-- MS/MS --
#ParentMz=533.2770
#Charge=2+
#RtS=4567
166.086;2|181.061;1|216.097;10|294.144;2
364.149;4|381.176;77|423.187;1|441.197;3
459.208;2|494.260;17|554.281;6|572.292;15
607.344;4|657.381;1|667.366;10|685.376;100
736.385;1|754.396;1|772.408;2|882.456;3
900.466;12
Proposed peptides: {"EVTEIISQF": "99%"}
Modified residues: none; Calculated monoisotopic mass: 1064.5390 Da; Precursor mass error: +0.4 ppm; Matched intensity: 99%; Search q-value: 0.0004; Organism: Homo sapiens; Observed mass: 1064.539 Da; Order not shown by the fragments: E1-T3
Ion assignments:
166.086 → y1
216.097 → internal SQ
294.144 → y2
364.149 → y3-NH3
381.176 → y3
441.197 → b4-H2O
459.208 → b4
494.260 → y4
554.281 → b5-H2O
572.292 → b5
607.344 → y5
657.381 → a6
667.366 → b6-H2O
685.376 → b6
736.385 → y6
754.396 → b7-H2O
772.408 → b7
882.456 → b8-H2O
900.466 → b8

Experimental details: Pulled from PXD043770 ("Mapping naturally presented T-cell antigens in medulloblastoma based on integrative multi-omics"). The sample was sourced from Homo sapiens. Sample conditions: material: brain tumor tissue; clinical group: medulloblastoma; extract: HLA class I immunoprecipitation (W6/32). The workflow contained no protease digestion step. Acquisition details: instrument Orbitrap Fusion Lumos, fragmentation CID.